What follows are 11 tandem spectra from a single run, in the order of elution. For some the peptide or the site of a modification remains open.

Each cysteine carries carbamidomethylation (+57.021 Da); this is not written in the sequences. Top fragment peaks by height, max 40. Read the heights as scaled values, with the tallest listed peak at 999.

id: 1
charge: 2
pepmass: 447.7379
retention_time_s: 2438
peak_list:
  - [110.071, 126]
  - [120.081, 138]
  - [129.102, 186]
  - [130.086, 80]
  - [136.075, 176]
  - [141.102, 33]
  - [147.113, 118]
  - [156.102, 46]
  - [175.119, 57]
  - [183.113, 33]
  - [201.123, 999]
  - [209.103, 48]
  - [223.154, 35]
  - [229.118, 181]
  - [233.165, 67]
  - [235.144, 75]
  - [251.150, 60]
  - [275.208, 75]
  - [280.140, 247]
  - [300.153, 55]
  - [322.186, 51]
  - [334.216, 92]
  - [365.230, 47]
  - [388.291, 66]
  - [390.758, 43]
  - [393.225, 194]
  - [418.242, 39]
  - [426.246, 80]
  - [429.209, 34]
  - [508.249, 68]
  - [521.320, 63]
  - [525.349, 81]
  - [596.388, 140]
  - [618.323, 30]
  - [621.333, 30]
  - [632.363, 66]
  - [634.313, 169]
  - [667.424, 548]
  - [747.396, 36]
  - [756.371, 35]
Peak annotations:
147.113 y1+
632.363 y6+
634.313 b5+
129.102 y1-H2O+
130.086 y1-NH3+
120.081 immonium F
Best hit: DFDKKGGK 55%; LFESRDK 5%; another sequence or form 40%
More than one peptide fits the precursor and some of the fragments.
Likely co-fragmented peptide: DIAAHIKK, charge 2, m/z 448.27; its peaks: b2+ 229.118, y2+ 275.208, b3+ 300.153, y3+ 388.291, b5+ 508.249, y4+ 525.349, y5+ 596.388, b6+ 621.333, y6+ 667.424

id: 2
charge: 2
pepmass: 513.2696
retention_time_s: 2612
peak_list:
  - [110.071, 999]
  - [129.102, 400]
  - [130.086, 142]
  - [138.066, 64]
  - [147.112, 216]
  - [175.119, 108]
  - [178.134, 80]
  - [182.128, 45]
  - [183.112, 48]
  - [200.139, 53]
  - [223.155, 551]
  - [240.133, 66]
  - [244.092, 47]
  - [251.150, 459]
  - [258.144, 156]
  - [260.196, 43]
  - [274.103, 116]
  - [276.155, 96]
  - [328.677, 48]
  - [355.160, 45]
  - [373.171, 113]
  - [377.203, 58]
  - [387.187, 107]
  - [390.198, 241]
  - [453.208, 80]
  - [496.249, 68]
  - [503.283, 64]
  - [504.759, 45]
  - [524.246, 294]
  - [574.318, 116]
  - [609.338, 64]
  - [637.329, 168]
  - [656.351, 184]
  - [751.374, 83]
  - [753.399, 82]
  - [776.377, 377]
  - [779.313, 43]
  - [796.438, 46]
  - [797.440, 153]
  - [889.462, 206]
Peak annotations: none
Best hit: unknown

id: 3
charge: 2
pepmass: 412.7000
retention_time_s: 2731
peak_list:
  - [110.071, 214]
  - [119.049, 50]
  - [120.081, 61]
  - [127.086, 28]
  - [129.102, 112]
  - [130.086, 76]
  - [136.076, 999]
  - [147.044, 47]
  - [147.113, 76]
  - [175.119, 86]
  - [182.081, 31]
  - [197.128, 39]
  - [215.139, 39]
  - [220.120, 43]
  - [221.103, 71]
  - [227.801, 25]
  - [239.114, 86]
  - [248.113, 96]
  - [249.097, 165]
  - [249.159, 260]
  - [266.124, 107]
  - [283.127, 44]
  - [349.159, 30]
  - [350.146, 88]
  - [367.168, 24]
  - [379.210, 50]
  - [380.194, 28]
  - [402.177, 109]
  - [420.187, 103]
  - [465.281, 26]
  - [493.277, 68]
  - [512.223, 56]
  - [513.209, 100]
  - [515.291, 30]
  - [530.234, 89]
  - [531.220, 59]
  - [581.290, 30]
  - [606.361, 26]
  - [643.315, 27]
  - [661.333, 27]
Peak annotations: none
Best hit: unassigned

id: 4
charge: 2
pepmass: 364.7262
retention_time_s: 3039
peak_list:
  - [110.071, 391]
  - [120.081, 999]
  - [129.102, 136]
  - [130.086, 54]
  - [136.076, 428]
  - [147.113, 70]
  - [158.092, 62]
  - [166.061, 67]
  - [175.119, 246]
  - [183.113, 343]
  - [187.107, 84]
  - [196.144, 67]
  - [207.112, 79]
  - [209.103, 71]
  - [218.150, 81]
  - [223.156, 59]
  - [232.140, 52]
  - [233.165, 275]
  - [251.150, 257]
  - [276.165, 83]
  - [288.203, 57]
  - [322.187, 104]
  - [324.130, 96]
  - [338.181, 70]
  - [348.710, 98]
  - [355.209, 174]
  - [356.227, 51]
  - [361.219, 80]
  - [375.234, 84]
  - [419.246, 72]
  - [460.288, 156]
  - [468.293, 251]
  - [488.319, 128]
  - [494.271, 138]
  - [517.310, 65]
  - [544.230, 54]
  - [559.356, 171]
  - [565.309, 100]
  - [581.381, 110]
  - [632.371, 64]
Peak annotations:
147.113 y1+
468.293 b4+
129.102 y1-H2O+
130.086 y1-NH3+
187.107 y2-NH3+
322.187 b3-H2O+
565.309 b6-NH3+
Best hit: KPNKGGK 30%; PIAASLR via the M+1 peak 25%; another sequence or form 45%
More than one peptide fits the precursor and some of the fragments.

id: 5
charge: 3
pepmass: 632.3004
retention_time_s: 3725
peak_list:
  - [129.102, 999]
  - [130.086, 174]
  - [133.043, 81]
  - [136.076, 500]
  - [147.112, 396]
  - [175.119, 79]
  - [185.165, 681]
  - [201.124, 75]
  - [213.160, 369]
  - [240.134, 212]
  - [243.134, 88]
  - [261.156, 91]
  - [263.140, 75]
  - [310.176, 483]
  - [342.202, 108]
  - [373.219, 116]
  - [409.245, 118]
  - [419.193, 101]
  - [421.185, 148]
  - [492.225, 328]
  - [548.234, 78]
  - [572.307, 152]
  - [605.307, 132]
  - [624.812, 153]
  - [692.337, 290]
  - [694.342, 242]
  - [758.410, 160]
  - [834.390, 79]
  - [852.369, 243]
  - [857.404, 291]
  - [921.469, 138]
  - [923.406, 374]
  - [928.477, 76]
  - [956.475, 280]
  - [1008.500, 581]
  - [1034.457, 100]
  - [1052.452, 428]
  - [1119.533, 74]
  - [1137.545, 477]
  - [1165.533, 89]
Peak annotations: none
Best hit: unknown
Part of the spectrum fits: VLEACSIACNK, charge 2, m/z 632.80; its peaks: y1+ 147.112, b2+ 213.160, y2+ 261.156, b3+ 342.202, y3+ 421.185, y4+ 492.225, y5+ 605.307, y6+ 692.337, y7+ 852.369, y8+ 923.406, y9+ 1052.452, y10+ 1165.533

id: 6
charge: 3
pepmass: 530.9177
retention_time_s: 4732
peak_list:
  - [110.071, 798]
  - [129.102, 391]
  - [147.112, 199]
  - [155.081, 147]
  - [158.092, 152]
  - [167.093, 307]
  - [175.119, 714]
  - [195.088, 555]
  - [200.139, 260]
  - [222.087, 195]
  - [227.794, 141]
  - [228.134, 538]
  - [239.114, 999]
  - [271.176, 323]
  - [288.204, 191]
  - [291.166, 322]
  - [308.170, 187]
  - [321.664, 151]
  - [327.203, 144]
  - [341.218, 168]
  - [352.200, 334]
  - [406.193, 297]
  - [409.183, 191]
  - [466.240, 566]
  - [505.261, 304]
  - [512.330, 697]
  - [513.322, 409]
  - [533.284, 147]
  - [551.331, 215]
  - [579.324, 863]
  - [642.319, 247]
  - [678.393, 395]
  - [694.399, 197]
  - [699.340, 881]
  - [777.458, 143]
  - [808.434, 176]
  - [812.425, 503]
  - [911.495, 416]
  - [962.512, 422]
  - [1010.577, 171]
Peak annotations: none
Best hit: not identified

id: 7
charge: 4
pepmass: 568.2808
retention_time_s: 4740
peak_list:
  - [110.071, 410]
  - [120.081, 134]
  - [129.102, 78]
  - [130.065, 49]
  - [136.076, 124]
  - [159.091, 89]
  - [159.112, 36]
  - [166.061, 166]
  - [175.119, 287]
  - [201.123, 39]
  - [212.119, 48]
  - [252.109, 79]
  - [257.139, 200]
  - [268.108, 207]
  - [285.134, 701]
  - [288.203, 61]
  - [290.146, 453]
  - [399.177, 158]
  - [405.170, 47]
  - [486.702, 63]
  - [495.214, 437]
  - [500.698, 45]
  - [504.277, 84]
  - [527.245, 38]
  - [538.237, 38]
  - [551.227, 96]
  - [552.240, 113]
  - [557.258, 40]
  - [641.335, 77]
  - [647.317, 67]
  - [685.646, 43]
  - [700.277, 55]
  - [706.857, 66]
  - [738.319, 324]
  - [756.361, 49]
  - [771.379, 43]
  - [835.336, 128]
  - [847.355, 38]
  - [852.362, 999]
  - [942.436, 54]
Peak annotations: none
Best hit: not identified
Part of the spectrum fits: FHNWFDDR, charge 2, m/z 568.75; its peaks: y1+ 175.119, b2+ 285.134, y2+ 290.146, b3+ 399.177, y3+ 405.170, y4+ 552.240, y5+ 738.319, b6+ 847.355, y6+ 852.362

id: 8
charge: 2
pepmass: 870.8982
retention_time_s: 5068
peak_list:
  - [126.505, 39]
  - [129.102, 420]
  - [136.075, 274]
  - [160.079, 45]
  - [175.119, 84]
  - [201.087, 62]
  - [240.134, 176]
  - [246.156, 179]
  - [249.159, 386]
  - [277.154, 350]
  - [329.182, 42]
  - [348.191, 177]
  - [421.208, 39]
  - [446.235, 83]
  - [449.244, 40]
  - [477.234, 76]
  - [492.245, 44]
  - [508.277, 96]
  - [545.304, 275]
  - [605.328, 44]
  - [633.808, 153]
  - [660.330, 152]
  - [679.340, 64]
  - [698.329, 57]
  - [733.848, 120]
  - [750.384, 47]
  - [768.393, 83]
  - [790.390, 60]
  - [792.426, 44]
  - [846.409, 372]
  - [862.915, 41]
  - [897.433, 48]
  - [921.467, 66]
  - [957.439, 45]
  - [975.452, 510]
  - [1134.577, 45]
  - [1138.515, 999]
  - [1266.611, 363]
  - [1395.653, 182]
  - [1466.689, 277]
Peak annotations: none
Best hit: unidentified

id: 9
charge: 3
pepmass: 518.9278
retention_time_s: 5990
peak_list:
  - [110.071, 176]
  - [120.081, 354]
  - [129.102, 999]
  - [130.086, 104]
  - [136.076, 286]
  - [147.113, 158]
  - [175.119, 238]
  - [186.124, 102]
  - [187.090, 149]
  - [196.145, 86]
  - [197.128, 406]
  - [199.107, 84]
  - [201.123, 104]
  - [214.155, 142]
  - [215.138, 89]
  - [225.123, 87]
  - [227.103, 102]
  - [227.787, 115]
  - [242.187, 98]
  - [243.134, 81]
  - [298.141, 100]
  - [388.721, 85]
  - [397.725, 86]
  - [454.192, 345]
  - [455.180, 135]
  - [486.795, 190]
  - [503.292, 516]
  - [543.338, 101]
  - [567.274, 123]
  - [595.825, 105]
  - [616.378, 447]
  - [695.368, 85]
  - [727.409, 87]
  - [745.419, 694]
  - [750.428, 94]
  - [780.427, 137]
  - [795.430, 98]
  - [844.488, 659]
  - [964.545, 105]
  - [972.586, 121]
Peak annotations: none
Best hit: unassigned
Part of the spectrum fits: QLDDLKVELSQLR, charge 3, m/z 519.62; its peaks: y1+ 175.119, y4+ 503.292, y5+ 616.378, y6+ 745.419, y7+ 844.488, y8+ 972.586

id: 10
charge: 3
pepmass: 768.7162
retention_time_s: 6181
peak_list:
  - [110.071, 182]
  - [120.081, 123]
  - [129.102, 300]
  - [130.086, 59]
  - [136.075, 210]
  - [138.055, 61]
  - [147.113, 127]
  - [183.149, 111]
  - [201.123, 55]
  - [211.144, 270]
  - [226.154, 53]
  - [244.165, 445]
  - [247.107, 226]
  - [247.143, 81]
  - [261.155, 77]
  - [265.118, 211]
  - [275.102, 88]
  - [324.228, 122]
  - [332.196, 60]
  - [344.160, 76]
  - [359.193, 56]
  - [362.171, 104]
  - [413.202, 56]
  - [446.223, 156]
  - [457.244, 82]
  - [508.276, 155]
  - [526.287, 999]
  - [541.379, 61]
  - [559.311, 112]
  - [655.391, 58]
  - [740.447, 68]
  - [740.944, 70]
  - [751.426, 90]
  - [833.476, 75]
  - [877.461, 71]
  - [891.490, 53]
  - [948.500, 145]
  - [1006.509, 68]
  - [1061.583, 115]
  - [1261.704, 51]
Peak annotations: none
Best hit: none found

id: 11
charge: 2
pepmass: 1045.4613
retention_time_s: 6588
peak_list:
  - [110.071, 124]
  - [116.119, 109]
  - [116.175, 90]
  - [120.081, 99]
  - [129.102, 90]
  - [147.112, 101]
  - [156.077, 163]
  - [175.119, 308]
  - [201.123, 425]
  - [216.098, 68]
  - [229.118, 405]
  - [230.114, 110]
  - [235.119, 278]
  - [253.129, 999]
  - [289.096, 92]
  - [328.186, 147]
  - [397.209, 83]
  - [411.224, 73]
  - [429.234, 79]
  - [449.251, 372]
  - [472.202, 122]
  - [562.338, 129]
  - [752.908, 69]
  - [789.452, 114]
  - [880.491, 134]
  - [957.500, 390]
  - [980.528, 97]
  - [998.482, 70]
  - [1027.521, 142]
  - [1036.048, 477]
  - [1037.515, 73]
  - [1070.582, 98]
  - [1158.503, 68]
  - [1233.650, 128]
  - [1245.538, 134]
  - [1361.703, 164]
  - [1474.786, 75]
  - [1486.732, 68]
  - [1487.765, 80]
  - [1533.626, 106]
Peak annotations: none
Best hit: no peptide assigned
Part of the spectrum fits: VAASCGAIQYIPTELDQVR, charge 2, m/z 1046.03; its peaks: y1+ 175.119, y8+ 957.500, y9+ 1070.582, y10+ 1233.650, y11+ 1361.703, y12+ 1474.786

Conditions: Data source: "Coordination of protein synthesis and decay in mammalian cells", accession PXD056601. organism=Mus musculus. Cleaved with trypsin. MS instrument: Orbitrap Exploris 480 | fragmentation: HCD.